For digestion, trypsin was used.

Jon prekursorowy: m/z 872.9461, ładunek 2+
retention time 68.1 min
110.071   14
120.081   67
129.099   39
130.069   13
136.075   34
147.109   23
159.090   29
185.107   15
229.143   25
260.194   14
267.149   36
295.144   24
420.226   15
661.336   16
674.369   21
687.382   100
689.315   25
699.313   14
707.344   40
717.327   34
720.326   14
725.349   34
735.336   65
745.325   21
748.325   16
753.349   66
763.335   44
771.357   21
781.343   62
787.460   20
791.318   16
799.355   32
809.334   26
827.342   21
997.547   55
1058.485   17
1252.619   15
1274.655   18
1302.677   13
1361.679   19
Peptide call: PSAQSGGYPNVPGIWSK
Certainty: 0.70
Observed mass: 1743.878 Da
Matched peaks:
  136.08 Imm-Y
  159.09 Imm-W
  420.23 y3
  687.38 y6
  720.33 a8
  748.33 b8
  997.55 y9
  1058.49 b11
  1274.66 y12
  1361.68 y13